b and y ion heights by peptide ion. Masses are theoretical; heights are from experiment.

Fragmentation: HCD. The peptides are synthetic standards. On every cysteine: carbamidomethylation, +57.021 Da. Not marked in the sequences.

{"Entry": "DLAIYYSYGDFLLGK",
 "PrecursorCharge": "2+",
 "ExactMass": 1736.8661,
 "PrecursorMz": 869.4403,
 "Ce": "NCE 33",
 "moz": [147.113,204.134,229.118,300.155,317.218,413.239,430.302,576.303,577.371,692.398,739.366,749.419,912.483,999.515,1162.578,1325.641,1438.725,1509.762],
 "intensity": [66,167,910,1000,144,121,114,30,121,34,10,132,118,228,205,224,39,17],
 "ion": ["y(1)","y(2)","b(2)","b(3)","y(3)","b(4)","y(4)","b(5)","y(5)","y(6)","b(6)","y(7)","y(8)","y(9)","y(10)","y(11)","y(12)","y(13)"]}

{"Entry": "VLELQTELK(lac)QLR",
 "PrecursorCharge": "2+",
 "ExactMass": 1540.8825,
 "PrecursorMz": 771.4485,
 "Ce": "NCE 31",
 "moz": [175.119,213.160,288.203,342.202,416.262,455.286,583.345,600.851,616.378,684.393,729.462,813.435,858.504,926.519,959.552,1087.611,1200.695,1254.694,1329.737],
 "intensity": [790,945,87,672,232,177,52,51,322,57,280,47,381,39,1000,676,278,10,195],
 "ion": ["y(1)","b(2)","y(2)","b(3)","y(3)","b(4)","b(5)","y(9)++","y(4)","b(6)","y(5)","b(7)","y(6)","b(8)","y(7)","y(8)","y(9)","b(10)","y(10)"]}

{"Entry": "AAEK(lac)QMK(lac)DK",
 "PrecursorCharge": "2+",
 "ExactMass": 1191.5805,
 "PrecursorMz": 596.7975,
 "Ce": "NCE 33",
 "moz": [143.081,147.113,262.140,272.124,461.239,462.256,472.240,525.760,561.279,593.296,600.299,721.355,731.339,921.471,1050.514,1121.551],
 "intensity": [649,238,447,121,265,712,134,94,92,1000,67,985,51,900,743,57],
 "ion": ["b(2)","y(1)","y(2)","b(3)","y(6)++","y(3)","b(4)","y(7)++","y(8)++","y(4)","b(5)","y(5)","b(6)","y(6)","y(7)","y(8)"]}

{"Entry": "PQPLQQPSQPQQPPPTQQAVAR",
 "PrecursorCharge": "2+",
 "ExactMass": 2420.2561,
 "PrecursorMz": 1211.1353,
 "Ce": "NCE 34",
 "moz": [226.119,544.320,564.314,692.373,967.532,1064.585,1417.755,1729.898,1857.957],
 "intensity": [161,67,90,138,174,1000,402,416,93],
 "ion": ["b(2)","y(5)","b(5)","b(6)","y(9)","y(10)","y(13)","y(16)","y(17)"]}

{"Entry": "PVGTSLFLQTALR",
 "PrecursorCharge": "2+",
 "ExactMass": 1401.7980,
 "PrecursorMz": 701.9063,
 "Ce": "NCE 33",
 "moz": [175.119,197.128,254.150,355.198,359.240,442.230,460.288,588.346,701.430,848.499,961.583,1048.615,1149.663,1206.684,1305.753],
 "intensity": [292,352,154,103,42,77,45,72,344,374,154,316,118,1000,241],
 "ion": ["y(1)","b(2)","b(3)","b(4)","y(3)","b(5)","y(4)","y(5)","y(6)","y(7)","y(8)","y(9)","y(10)","y(11)","y(12)"]}

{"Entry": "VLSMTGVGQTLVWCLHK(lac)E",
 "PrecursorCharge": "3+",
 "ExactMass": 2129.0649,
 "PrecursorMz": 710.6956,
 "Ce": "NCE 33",
 "moz": [213.160,300.192,348.177,485.235,598.320,758.350,974.498],
 "intensity": [959,416,214,1000,364,172,188],
 "ion": ["b(2)","b(3)","y(2)","y(3)","y(4)","y(5)","b(10)"]}

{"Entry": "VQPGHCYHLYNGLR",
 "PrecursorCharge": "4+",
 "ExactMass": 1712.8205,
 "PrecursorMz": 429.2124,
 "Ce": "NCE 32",
 "moz": [175.119,228.134,260.137,288.203,325.187,327.145,340.153,345.224,419.194,436.741,444.880,459.267,463.888,476.216,490.214,496.238,518.272,598.287,622.331,666.817,695.328,735.415,872.474,1035.537,1195.568],
 "intensity": [354,346,16,31,14,39,20,190,207,90,150,408,106,12,76,1000,54,202,811,219,362,317,48,58,35],
 "ion": ["y(1)","b(2)","b(5)++","y(2)","b(3)","b(8)+++","b(6)++","y(3)","b(10)+++","y(7)++","y(10)+++","y(4)","y(11)+++","b(12)+++","b(8)++","y(12)+++","y(8)++","y(9)++","y(5)","y(10)++","y(11)++","y(6)","y(7)","y(8)","y(9)"]}

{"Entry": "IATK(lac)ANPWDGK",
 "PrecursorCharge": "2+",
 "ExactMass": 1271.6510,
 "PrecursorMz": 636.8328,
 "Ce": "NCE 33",
 "moz": [147.113,185.128,204.134,286.176,319.161,486.292,494.248,505.241,544.772,580.291,602.293,671.372,716.336,768.425,787.373,954.504,987.489,1088.537,1159.574],
 "intensity": [153,455,290,49,250,28,102,101,123,23,1000,25,429,19,919,137,319,441,217],
 "ion": ["y(1)","b(2)","y(2)","b(3)","y(3)","b(4)","y(8)++","y(4)","y(9)++","y(10)++","y(5)","b(6)","y(6)","b(7)","y(7)","b(8)","y(8)","y(9)","y(10)"]}

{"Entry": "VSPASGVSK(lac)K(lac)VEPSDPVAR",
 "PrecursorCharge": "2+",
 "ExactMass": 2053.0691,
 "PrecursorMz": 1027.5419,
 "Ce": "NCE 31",
 "moz": [175.119,246.156,284.160,355.198,442.230,442.277,443.237,499.251,557.304,598.320,644.336,657.351,685.352,741.389,870.432,934.492,969.500,1085.584,1169.616,1369.732,1456.764,1612.854,1699.886],
 "intensity": [362,28,64,31,13,417,19,136,96,149,98,29,41,1000,508,325,212,143,285,80,101,103,95],
 "ion": ["y(1)","y(2)","b(3)","b(4)","b(5)","y(4)","b(9)++","b(6)","y(5)","b(7)","y(6)","b(12)++","b(8)","y(7)","y(8)","y(17)++","y(9)","b(10)","y(10)","y(11)","y(12)","y(14)","y(15)"]}

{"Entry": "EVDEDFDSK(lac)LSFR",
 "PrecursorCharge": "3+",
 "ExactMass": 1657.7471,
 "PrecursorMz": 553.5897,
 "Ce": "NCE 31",
 "moz": [175.119,229.118,261.655,322.187,344.145,361.713,405.229,409.219,473.188,522.303,588.215,658.312,722.420,735.283,809.452,850.310,924.479,937.342,1071.547,1186.574],
 "intensity": [404,153,23,132,50,26,52,792,53,1000,70,21,173,32,233,11,107,6,58,16],
 "ion": ["y(1)","b(2)","y(4)++","y(2)","b(3)","y(5)++","y(6)++","y(3)","b(4)","y(4)","b(5)","y(10)++","y(5)","b(6)","y(6)","b(7)","y(7)","b(8)","y(8)","y(9)"]}

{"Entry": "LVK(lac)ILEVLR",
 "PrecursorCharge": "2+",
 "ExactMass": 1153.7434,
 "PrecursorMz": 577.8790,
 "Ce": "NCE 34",
 "moz": [175.119,213.160,288.203,387.271,413.276,471.803,516.314,521.337,526.360,629.398,742.482,942.598,1041.667],
 "intensity": [134,131,57,125,299,59,213,32,28,645,760,1000,78],
 "ion": ["y(1)","b(2)","y(2)","y(3)","b(3)","y(7)++","y(4)","y(8)++","b(4)","y(5)","y(6)","y(7)","y(8)"]}

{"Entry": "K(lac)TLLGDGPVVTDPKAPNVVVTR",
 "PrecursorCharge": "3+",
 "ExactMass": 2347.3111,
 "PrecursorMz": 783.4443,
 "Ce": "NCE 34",
 "moz": [175.119,276.167,302.171,375.235,392.737,415.255,428.256,474.303,528.339,540.830,573.372,648.867,698.401,784.468,796.462,824.973,855.505,882.486,910.997,953.530,967.539,983.600,1024.081,1074.605,1080.652,1195.679,1296.727,1395.795,1494.864,1591.917],
 "intensity": [124,53,246,43,14,317,17,39,19,138,20,30,53,379,64,196,227,50,252,17,148,40,97,26,1000,114,265,105,13,21],
 "ion": ["y(1)","y(2)","b(2)","y(3)","y(7)++","b(3)","y(8)++","y(4)","b(4)","y(10)++","y(5)","y(12)++","y(13)++","y(7)","y(15)++","y(16)++","y(8)","y(17)++","y(18)++","b(9)","y(19)++","y(9)","y(20)++","y(21)++","y(10)","y(11)","y(12)","y(13)","y(14)","y(15)"]}